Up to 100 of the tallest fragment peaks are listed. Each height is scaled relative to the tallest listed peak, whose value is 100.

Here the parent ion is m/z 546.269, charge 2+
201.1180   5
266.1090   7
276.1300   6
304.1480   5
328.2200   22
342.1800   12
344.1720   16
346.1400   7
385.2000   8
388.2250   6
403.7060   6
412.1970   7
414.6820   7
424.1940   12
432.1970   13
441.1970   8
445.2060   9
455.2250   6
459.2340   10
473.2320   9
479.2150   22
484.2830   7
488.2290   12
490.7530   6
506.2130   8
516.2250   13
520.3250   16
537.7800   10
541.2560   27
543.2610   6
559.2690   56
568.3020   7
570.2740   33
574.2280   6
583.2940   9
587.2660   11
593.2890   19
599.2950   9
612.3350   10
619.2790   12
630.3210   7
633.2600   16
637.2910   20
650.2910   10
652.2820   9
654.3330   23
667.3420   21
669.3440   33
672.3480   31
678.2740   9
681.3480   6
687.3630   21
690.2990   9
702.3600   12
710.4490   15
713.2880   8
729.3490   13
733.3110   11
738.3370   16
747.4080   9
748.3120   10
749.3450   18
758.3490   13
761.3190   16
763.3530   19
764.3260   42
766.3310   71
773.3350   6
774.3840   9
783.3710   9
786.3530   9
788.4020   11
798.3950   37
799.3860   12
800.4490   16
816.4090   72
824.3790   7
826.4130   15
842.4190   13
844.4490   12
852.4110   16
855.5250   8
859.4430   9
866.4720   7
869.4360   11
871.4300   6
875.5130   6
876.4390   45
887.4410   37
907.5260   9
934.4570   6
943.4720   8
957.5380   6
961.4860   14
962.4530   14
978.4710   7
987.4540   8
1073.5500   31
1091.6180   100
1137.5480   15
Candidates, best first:
1. NTIKETEAW: 0.99
Modifications: none; Elemental formula: C48H74N12O17; Theoretical neutral mass: 1090.5295 Da; Bond coverage: 6 of 8; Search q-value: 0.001; Protein match: Non-structural maintenance of chromosomes element 3 homolog (NSMCE3, Q96MG7); Protein positions: 191-199; Organism: Homo sapiens; Observed mass: 1090.523 Da; Residues the ladder does not order: N1-T2, K4-E5
Peaks accounted for: 276.1300: y2, 506.2130: y4, 763.3530: y6, 876.4390: y7, 687.3630: b6, 816.4090: b7, 887.4410: b8, 568.3020: b5-H2O, 669.3440: b6-H2O, 798.3950: b7-H2O, 799.3860: b7-NH3, 869.4360: b8-H2O, 788.4020: a7, 859.4430: a8, 488.2290: int. KETE

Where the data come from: Organism: Homo sapiens. Sample details: material: pleural effusion cells; clinical group: epithelioid malignant pleural mesothelioma; extract: HLA class I peptides (W6/32 immunoprecipitation). A protease was not used on the sample before the peptides were measured. Recorded on Bruker Daltonics timsTOF series.